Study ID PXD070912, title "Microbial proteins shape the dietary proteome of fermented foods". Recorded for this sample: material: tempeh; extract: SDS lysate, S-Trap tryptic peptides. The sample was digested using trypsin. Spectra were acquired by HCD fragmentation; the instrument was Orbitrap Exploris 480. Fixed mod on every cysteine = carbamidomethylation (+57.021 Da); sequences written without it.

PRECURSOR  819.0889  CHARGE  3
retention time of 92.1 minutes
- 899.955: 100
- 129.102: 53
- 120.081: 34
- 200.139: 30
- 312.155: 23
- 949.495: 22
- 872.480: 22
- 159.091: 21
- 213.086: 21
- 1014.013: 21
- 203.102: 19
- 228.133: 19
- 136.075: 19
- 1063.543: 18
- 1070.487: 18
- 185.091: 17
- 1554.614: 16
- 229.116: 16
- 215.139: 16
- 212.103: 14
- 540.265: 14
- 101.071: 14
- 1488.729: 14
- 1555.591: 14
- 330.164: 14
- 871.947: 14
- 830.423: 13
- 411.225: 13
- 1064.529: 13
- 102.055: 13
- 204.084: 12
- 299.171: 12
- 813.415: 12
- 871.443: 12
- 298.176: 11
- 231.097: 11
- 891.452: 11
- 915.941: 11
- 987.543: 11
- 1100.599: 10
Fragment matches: 872.480 (y8); 1100.599 (y10); 1488.729 (y13); 899.955 (y16^2+); 949.495 (y17^2+); 1014.013 (y18^2+); 1063.543 (y19^2+); 231.097 (b2); 330.164 (b3); 891.452 (y16-NH3^2+); 213.086 (b2-H2O); 312.155 (b3-H2O); 411.225 (b4-H2O); 540.265 (b5-H2O); 102.055 (a1); 203.102 (a2); 813.415 (precursor-NH3^3+); 212.103 (int PN); 228.133 (int IGG); 229.116 (int VE); 159.091 (imm W)
Ranked matches:
  ETVVEVPNVSWDDIGGLENVKR	fairly high
Modifications: none
Elemental formula: C107H171N29O37
Mass error: +2.4 ppm
Bonds covered: 8 of 21
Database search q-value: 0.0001
Order not shown by the fragments: E1-T2, P7-V9, S10-D12, D13-I14, G15-R22